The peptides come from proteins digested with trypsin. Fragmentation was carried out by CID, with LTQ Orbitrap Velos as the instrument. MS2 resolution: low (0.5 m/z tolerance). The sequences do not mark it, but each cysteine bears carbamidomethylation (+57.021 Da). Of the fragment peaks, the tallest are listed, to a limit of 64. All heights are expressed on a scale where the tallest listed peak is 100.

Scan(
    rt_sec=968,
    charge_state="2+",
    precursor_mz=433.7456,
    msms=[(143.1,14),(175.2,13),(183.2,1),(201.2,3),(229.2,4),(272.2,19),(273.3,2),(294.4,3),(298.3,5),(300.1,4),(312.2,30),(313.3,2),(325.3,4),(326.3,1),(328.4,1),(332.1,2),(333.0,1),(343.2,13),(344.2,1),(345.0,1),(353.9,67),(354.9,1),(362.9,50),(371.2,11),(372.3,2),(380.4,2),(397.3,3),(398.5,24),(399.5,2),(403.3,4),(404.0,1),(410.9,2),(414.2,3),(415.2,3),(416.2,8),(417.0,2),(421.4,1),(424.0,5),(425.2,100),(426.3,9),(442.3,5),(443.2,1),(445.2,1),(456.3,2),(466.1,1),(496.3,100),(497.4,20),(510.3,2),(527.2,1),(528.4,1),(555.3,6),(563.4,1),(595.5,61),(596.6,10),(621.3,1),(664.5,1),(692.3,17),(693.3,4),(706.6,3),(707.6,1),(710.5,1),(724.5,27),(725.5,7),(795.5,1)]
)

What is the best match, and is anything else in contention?
AAEVALHR (99%)

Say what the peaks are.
[(496.3, "y4"), (353.9, "y6-H2O(2+)"), (595.5, "y5"), (362.9, "y6(2+)"), (312.2, "y2"), (724.5, "y6"), (398.5, "y7(2+)"), (497.4, "y4+i"), (272.2, "b3"), (692.3, "b7"), (143.1, "b2"), (175.2, "y1"), (343.2, "a4"), (371.2, "b4"), (596.6, "y5+i"), (725.5, "y6+i"), (555.3, "b6"), (298.3, "y5(2+)"), (442.3, "b5"), (693.3, "b7+i"), (414.2, "a5"), (706.6, "y6-H2O"), (372.3, "b4+i"), (707.6, "y6-H2O+i"), (443.2, "b5+i")]

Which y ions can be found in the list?
y1, y2, y4, y5, y6 and y7.

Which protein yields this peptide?
Lysozyme (BN1723_010028, A0A0G4KVI0), residues 168 to 175; it is shared, with other genes numbering 4.

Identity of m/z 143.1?
Assignment for m/z 143.1: b2, i.e. the first 2 residues (AA), charge 1+.